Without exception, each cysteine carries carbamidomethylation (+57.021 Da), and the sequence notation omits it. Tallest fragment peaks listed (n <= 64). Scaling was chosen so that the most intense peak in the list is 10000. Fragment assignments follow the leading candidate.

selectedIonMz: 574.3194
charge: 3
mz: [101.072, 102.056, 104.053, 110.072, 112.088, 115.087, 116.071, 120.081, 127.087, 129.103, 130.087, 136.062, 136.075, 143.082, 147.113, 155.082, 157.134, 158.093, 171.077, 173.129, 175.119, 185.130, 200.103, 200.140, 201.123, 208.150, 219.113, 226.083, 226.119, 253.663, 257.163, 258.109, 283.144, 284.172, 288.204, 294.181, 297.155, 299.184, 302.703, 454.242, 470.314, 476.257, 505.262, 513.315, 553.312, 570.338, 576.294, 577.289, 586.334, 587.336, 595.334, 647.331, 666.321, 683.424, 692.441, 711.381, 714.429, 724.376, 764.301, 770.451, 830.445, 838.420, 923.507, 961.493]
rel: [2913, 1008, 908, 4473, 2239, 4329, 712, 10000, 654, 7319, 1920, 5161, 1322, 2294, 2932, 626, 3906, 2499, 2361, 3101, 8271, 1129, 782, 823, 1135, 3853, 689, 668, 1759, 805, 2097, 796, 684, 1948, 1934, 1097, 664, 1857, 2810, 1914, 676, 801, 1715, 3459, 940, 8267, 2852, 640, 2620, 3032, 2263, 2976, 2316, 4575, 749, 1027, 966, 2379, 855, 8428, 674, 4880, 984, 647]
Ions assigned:
y1 +R	175.119
y2 +I	288.204
y4 +PQ	513.315
y4++	257.163
y5 +G	570.338
y6 +L	683.424
y7 +S	770.451
b2 +AA	143.082
b3 +R	299.184
b6 +PAQ	595.334
b7 +E	724.376
b8 +N	838.420
b9++ +I	476.257
y1-NH3	158.093
y5-NH3	553.312
a2	115.087
internal PAQ	297.155
Imm-Q	101.072
Imm-E	102.056
Imm-R-NH3	112.088
Sequence: AARPAQENISLGPQIR
How sure: confident, 99%
Molecular formula: C73H125N25O23
Calculated mass: 1719.9380 Da
Error: -1.0 ppm
Matched intensity: 43%
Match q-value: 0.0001
Species: Neurospora crassa
Neutral mass: 1719.936 Da

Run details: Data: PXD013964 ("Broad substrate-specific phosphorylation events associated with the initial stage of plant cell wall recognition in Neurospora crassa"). The sample is from Neurospora crassa. Conditions of this sample: strain: FGSC 2489; genotype: wild type; medium: Vogel's salts, pre-grown on 2% sucrose; treatment: glucomannodextrins; dose: 2 mM; time: 2 minute; extract: IMAC phosphopeptide enrichment. Digestion was done with trypsin. Note that the instrument was Q Exactive.